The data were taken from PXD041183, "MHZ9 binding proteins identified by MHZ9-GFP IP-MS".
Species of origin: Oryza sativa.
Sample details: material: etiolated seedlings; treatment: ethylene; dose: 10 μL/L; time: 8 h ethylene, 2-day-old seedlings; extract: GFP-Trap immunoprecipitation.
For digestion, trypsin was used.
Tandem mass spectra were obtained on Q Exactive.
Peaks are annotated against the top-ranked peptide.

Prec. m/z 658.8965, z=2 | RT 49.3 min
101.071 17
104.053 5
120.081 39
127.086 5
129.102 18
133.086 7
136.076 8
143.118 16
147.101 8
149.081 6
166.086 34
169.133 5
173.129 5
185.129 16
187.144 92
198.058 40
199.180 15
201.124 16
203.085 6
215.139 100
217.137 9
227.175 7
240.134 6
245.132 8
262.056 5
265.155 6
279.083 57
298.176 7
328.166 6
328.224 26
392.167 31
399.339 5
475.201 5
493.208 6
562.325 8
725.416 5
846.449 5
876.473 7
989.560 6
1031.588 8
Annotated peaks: 120.081 Imm-F, 166.086 y1, 173.129 int. VT-CO, 187.144 a2, 199.180 int. LL-CO, 201.124 int. VT, 215.139 b2, 227.175 int. LL, 265.155 y2, 298.176 int. PVT, 328.224 b3, 562.325 y5, 876.473 y8, 989.560 y9
First choice: TLLLGEKPVTVF
Estimated confidence: almost certain, 99%
Alternative assignments: none
Modified residues: none
Molecular formula: C63H105N13O17
Matched intensity: 54%
Cleavages seen: 6 of 11
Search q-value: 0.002
Species: Oryza sativa